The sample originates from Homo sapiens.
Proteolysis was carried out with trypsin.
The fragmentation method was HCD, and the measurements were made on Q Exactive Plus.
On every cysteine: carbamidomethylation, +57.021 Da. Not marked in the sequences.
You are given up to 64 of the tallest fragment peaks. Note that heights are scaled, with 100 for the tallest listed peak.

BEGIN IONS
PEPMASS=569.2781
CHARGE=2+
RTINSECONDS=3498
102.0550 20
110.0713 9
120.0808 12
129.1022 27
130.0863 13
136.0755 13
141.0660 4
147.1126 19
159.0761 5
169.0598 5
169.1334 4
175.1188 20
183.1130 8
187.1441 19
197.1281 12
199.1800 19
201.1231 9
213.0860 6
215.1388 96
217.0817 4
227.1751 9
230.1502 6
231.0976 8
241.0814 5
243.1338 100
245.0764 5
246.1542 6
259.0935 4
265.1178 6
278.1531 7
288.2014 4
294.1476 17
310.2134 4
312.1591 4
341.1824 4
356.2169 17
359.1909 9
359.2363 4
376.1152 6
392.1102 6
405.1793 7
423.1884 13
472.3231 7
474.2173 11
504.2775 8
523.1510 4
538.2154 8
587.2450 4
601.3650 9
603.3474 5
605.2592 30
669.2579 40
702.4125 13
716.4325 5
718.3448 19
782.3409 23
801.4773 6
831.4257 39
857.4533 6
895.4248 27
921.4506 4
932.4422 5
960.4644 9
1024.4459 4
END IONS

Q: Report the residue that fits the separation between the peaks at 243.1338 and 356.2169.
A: The gap is 113.0831, which matches leucine or isoleucine (L/I), residue mass 113.0841.

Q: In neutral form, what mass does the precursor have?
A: Take the m/z, subtract 1.00728, multiply what remains by 2, and you get 1136.542 Da.

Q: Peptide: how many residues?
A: 9 amino acid residues.

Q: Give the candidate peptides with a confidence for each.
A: LELIMDEM(+15.99)K
Est. probability: 0.99
Close rivals: nothing close

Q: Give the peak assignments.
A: immonium E (102.0550) | y1-H2O (129.1022) | y1-NH3 (130.0863) | y1 (147.1126) | internal-LI-CO (199.1800) | a2 (215.1388) | internal-DE-CO (217.0817) | internal-LI (227.1751) | y2-CH4SO (230.1502) | b2 (243.1338) | internal-DE (245.0764) | y2 (294.1476) | b3 (356.2169) | y3-CH4SO (359.1909) | internal-MDE (376.1152) | internal-DEM(+15.99) (392.1102) | y3-H2O (405.1793) | y3 (423.1884) | y4-CH4SO (474.2173) | internal-MDEM(+15.99) (523.1510) | y4 (538.2154) | y5-CH4SO (605.2592) | y5 (669.2579) | y6-CH4SO (718.3448) | y6 (782.3409) | y7-CH4SO (831.4257) | y7 (895.4248) | y8-CH4SO (960.4644)

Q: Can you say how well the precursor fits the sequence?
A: Referenced to the computed m/z of 569.2801, the error is -3.6 ppm.

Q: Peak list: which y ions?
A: y1, y2, y3, y4, y5, y6 and y7.

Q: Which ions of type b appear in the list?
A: b2 and b3.